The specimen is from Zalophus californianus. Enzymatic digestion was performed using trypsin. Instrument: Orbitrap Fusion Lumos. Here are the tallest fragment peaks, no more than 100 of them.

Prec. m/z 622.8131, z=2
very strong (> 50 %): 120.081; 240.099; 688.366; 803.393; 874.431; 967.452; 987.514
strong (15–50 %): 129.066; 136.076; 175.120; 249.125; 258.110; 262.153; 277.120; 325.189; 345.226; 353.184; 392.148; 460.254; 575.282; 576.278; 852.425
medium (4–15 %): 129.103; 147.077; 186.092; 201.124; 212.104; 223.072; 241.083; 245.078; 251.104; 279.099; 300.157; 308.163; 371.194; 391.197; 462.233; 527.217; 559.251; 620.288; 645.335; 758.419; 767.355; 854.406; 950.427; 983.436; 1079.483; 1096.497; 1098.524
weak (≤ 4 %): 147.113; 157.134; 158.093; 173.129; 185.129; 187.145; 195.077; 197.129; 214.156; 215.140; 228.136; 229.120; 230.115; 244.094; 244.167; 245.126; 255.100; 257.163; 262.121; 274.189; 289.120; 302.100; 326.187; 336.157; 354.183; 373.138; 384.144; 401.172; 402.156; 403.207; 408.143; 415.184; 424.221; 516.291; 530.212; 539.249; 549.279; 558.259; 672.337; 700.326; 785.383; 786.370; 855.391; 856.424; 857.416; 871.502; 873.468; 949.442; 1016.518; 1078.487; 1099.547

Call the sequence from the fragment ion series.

The precursor, m/z 622.8131 with charge state 2+, has neutral mass 1243.612 Da.

With water plus a proton (19.018) as the starting point, the y ladder from the C-terminus reads:
y1 175.120: +156.102 = R
y2 274.189: +99.069 = V
y3 345.226: +71.037 = A
y4 460.254: +115.028 = D
y5 575.282: +115.028 = D
y6 688.366: +113.084 = L/I
y7 803.393: +115.027 = D
y8 874.431: +71.038 = A
y9 987.514: +113.083 = L/I
Intact peptide (MH+) less the final y ion: 257.10 = maybe A + W, or E + Q; order not shown

b ladder, read from the N-terminal end, beginning with a proton (1.007):
b2 258.110: +257.103 = maybe A + W, or C(+57.02) + P, or E + Q; order not shown
b3 371.194: +113.084 = L/I

Putting the steps together: <257.103>LADLDDAVR. This is not a full sequence. I and L are not distinguished.

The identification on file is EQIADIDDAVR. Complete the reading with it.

- EQ: calculated 257.101, observed 257.103
Peptide mass: 1243.604 Da (calculated).

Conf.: 99%
Fragment matches:
mz,ion
874.431,y8
803.393,y7
987.514,y9
240.099,b2-H2O
688.366,y6
258.110,b2
575.282,y5
460.254,y4
345.226,y3
175.120,y1
353.184,b3-H2O
241.083,b2-NH3
300.157,internal IAD
371.194,b3
767.355,b7-H2O
201.124,internal DI-CO
302.100,internal DDA
856.424,y8-H2O
424.221,b4-H2O
158.093,y1-NH3
157.134,internal IA-CO
274.189,y2
786.370,y7-NH3
185.129,internal IA
558.259,y5-NH3
257.163,y2-NH3
415.184,internal ADID
230.115,a2
401.172,internal DDAV
229.120,internal DI
539.249,b5-H2O
Apparently also in the isolation window: FEDYLNAESR, 2+, precursor 622.28. Ions: y2 262.153, b2 277.120, y3 391.197, b3 392.148, y4 462.233, y5 576.278, y7 852.425, y8 967.452, y9 1096.497